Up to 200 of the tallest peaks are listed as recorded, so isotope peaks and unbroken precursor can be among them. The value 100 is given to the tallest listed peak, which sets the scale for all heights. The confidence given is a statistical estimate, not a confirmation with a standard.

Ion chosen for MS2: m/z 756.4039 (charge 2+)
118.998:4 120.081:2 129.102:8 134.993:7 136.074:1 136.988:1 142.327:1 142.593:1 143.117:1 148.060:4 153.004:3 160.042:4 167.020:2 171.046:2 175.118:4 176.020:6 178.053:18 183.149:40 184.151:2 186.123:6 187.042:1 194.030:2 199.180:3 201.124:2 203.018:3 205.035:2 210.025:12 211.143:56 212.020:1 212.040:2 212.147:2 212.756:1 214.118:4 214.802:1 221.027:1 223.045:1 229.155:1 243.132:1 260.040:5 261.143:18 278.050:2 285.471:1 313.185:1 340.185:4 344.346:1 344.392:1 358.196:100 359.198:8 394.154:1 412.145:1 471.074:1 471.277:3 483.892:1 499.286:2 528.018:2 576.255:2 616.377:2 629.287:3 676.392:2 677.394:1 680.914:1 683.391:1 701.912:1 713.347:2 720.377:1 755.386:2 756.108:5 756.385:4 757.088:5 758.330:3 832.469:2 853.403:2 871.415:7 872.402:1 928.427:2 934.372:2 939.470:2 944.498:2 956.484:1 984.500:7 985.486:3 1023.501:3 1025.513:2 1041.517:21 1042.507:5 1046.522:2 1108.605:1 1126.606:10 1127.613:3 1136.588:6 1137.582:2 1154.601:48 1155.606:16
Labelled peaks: 148.060 -> y1 | 261.143 -> y2 | 358.196 -> y3 | 471.277 -> y4 | 629.287 -> b7 | 758.330 -> b8 | 871.415 -> b9 | 984.500 -> b10 | 1041.517 -> b11 | 1154.601 -> b12 | 243.132 -> y2-18 | 340.185 -> y3-18 | 853.403 -> b9-18 | 1023.501 -> b11-18 | 1136.588 -> b12-18 | 1126.606 -> a12 | 183.149 -> int. LP-28 | 211.143 -> int. LP | 184.151 -> int. LP-28 13C | 212.147 -> int. LP 13C | 359.198 -> y3 13C | 1127.613 -> a12 13C | 1137.582 -> b12-18 13C | 1155.606 -> b12 13C
Ranking:
  KAEAGGDELLGLPLE 0.99
Chemical formula: C66H110N16O24; Monoisotopic mass: 1510.7879 Da; Precursor error: +3.5 ppm; Observed mass: 1510.793 Da; Cleavage: one end was not made by the enzyme

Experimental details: The sample is from Arabidopsis thaliana. Peptides were generated by digestion with trypsin. The data come from Q Exactive.